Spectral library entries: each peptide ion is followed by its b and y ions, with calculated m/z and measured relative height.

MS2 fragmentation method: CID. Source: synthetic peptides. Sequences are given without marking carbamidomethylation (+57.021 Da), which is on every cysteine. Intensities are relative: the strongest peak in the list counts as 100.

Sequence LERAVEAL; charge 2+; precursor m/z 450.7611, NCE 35
132.102 17 y_1
243.134 100 b_2
329.698 2 y_6^2
385.214 43 b_7^2
394.219 6 y_7^2
399.235 10 b_3
502.287 8 y_5
658.388 17 y_6
769.420 36 b_7
787.431 3 y_7

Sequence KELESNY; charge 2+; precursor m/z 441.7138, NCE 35
182.081 50 y_1
258.145 3 b_2
296.124 12 y_2
351.177 2 b_6^2
371.229 31 b_3
383.156 35 y_3
500.271 59 b_4
512.199 17 y_4
587.304 18 b_5
625.283 6 y_5
701.346 100 b_6

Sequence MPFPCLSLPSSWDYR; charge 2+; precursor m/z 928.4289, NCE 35
338.182 14 y_2
376.169 11 b_3
453.209 1 y_3
512.248 1 y_8^2
633.252 1 b_5
639.289 1 y_4
692.322 1 y_11^2
726.321 5 y_5
740.848 36 y_12^2
746.336 8 b_6
813.353 9 y_6
814.382 36 y_13^2
833.368 5 b_7
862.909 11 y_14^2
910.405 100 y_7
946.453 8 b_8
1023.489 13 y_8
1043.505 2 b_9
1110.521 23 y_9
1217.569 2 b_11
1223.605 9 y_10
1383.636 4 y_11
1403.649 1 b_12
1480.689 36 y_12
1518.676 19 b_13
1627.757 6 y_13
1681.739 2 b_14

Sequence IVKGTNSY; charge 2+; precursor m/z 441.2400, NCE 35
182.081 17 y_1
213.160 32 b_2
269.113 10 y_2
335.164 1 y_6^2
341.255 4 b_3
350.703 5 b_7^2
383.156 3 y_3
384.698 1 y_7^2
398.276 1 b_4
499.324 4 b_5
541.225 7 y_5
613.367 10 b_6
669.320 100 y_6
700.399 28 b_7
768.389 10 y_7

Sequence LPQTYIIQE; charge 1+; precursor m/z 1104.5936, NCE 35
389.203 1 y_3
440.250 3 b_4
502.287 1 y_4
603.314 37 b_5
665.350 4 y_5
716.398 100 b_6
766.398 7 y_6
829.482 83 b_7
894.457 6 y_7
957.540 77 b_8
991.509 9 y_8